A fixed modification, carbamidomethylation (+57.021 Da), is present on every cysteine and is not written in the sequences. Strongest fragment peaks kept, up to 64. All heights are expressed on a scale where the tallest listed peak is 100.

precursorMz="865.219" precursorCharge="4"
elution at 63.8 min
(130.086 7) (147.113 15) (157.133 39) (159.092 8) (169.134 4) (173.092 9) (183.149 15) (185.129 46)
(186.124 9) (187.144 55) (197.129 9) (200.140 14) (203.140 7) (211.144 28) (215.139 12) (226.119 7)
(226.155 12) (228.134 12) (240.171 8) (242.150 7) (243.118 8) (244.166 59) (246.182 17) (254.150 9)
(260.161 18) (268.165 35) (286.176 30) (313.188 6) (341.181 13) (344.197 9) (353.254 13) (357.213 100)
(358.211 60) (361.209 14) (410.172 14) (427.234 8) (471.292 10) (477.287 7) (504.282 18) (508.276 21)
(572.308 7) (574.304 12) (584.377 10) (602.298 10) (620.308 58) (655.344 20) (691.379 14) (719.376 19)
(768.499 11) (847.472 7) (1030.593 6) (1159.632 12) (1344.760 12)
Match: LATLGGSQALGLDKEIGNFEVGKEFDALLINPK, very likely, 90%
Elemental formula: C156H253N39O49
Explained intensity: 53%
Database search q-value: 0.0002
Order taken from the database: L1-A2, L4-V21, G22-K23, F25-D26, A27-L28
Matched peaks: 147.113 is y1+ | 244.166 is y2+ | 358.211 is y3+ | 471.292 is y4+ | 584.377 is y5+ | 768.499 is y7+ | 1030.593 is y9+ | 1159.632 is y10+ | 1344.760 is y12+ | 185.129 is b2+ | 286.176 is b3+ | 130.086 is y1-NH3+ | 226.155 is y2-H2O+ | 341.181 is y3-NH3+ | 268.165 is b3-H2O+ | 719.376 is b15-NH3++ | 157.133 is a2+ | 228.134 is int. LGG | 242.150 is int. ALG | 313.188 is int. QAL | 357.213 is int. LDK

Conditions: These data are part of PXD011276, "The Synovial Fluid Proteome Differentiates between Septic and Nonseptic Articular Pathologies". The biological material was derived from Equus caballus. Conditions of this sample: material: synovial fluid; health: osteochondrosis; extract: ProteoMiner low-abundance protein enrichment, on-bead tryptic digest. Cleavage enzyme: trypsin. The measurements were made on Q Exactive.